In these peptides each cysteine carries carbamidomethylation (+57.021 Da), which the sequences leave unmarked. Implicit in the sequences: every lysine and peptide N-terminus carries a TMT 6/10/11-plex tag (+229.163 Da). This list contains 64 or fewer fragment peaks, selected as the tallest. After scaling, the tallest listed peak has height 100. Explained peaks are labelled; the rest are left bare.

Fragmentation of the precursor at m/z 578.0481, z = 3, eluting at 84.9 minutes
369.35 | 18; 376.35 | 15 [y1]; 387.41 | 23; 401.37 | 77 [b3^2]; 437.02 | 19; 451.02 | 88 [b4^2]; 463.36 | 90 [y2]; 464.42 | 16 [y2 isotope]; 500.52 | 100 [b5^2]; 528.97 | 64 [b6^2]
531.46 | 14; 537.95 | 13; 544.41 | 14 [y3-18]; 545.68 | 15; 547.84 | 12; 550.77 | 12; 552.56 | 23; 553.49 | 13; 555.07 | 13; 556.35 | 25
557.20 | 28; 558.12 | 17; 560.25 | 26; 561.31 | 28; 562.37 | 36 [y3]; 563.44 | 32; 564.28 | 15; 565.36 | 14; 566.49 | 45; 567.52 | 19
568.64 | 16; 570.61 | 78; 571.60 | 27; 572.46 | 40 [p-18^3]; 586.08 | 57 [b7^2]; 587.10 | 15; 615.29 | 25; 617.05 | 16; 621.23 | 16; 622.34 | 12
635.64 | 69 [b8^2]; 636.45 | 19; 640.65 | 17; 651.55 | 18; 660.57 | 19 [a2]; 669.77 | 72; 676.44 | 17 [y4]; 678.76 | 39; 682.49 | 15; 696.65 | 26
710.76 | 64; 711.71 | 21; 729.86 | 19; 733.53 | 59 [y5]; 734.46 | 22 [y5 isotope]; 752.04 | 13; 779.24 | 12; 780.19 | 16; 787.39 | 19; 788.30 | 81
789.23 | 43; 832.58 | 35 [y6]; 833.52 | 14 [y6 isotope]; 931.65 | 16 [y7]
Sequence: KTIVVGNVSK
Match probability: 0.99
Precursor error: -0.1 ppm; Intensity explained: 43%; Neutral mass: 1731.122 Da; Stretches of unproven order: K1-I3

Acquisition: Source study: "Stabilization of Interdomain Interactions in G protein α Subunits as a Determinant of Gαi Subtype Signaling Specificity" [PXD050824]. Organism(s): Homo sapiens. Proximity-labeling proteomics compared the interaction partners of the closely related G protein subunits Gαi1 and Gαi2 to explain why Gαi1 engages targets such as PDZ-RhoGEF more strongly. Labeled proteins were digested on bead, multiplexed with TMT 11-plex and fractionated, so each run mixes all conditions. Digestion: trypsin. Fragmentation by CID; spectra measured on Orbitrap Fusion. Fragment masses are of low resolution, good to about 0.5 m/z.